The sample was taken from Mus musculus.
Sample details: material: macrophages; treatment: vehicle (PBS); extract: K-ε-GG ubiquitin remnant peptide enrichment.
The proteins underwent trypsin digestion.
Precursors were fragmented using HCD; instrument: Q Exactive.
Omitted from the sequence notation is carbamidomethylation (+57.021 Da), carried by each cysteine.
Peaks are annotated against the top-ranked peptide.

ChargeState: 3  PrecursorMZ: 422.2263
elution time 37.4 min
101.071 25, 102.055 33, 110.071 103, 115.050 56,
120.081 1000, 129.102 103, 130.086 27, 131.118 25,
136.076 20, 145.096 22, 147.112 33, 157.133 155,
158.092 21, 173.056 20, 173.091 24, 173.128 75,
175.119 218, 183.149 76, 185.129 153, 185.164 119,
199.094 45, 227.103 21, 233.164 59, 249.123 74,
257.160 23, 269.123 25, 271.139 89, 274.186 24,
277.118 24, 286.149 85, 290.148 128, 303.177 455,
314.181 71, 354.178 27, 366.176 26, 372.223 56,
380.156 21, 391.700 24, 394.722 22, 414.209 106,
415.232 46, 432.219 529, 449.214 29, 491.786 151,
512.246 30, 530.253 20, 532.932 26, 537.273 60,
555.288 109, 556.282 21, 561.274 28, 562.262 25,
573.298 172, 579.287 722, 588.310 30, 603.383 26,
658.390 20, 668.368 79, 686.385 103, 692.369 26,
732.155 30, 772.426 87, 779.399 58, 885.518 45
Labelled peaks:
120.08  imm. F
579.29  y4
432.22  y3
303.18  y2
175.12  y1
573.30  b5
290.15  y4++
555.29  b5-H2O
414.21  y3-H2O
686.39  b6
286.15  y2-NH3
668.37  b6-H2O
249.12  int(FE-CO)
314.18  b2
779.40  y6
415.23  b3
102.06  imm. E
588.31  y9-H2O++
561.27  y4-H2O
692.37  y5
101.07  imm. Q
562.26  y4-NH3
173.09  int(TA)
277.12  int(FE)
145.10  int(TA-CO)
158.09  y1-NH3
658.39  a6
ID: AK[GG]TASLFEQR
Posterior probability: 99%
Mods: a diglycine remnant of ubiquitin on K2
Source protein: Myoferlin (Myof, Q69ZN7)
Location: 1922-1931
Species: Mus musculus
Measured neutral mass: 1263.657 Da